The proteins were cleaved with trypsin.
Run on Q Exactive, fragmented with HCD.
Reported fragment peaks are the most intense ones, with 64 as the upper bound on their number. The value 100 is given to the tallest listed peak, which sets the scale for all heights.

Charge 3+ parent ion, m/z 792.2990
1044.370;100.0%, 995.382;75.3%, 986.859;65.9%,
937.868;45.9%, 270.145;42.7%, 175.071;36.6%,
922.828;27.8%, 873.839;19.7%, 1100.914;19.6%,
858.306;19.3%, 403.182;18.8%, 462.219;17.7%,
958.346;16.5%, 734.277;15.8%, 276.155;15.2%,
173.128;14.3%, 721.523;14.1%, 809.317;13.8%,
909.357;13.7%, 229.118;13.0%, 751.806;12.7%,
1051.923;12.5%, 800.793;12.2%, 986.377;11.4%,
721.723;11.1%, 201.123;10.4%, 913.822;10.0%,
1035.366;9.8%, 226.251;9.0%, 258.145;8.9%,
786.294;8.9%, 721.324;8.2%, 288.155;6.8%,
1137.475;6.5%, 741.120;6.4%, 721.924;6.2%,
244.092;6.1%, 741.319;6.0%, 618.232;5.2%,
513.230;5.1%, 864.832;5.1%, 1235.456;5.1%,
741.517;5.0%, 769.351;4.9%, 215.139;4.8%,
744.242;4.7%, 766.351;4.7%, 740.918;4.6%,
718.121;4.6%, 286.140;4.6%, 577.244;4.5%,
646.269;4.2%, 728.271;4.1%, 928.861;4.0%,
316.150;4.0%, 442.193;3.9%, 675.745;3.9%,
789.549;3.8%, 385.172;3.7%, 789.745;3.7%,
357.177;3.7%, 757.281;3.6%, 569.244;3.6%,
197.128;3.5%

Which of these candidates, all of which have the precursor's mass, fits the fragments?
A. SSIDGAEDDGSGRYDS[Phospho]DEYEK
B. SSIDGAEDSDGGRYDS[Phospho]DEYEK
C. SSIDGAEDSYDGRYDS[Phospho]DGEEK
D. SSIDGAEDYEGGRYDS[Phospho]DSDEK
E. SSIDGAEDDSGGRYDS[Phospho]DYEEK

Candidate C.

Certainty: firm
Fragment ions: 173.13 int(SI-CO); 175.07 b2; 201.12 int(SI); 229.12 int(ID); 244.09 int(DGA); 258.15 y2-H2O; 270.15 b3-H2O; 276.16 y2; 286.14 int(IDG); 288.16 b3; 316.15 int(SID); 357.18 int(IDGA); 385.17 b4-H2O; 403.18 b4; 442.19 b5-H2O; 462.22 y4; 513.23 b6-H2O; 569.24 y10-H3PO4++; 577.24 y5; 618.23 y10++; 646.27 y6-H3PO4; 675.75 y11++; 734.28 y19+++; 744.24 y6; 751.81 y13-H3PO4++; 757.28 y12++; 786.29 p-H2O+++; 800.79 y13++; 809.32 y14-H3PO4++; 858.31 y14++; 873.84 y15-H3PO4++; 909.36 y16-H3PO4++; 913.82 y15-H2O++; 922.83 y15++; 937.87 y17-H3PO4++; 958.35 y16++; 986.86 y17++; 995.38 y18-H3PO4++; 1035.37 y18-H2O++; 1044.37 y18++; 1051.92 y19-H3PO4++; 1100.91 y19++; 1137.48 y10-H3PO4; 1235.46 y10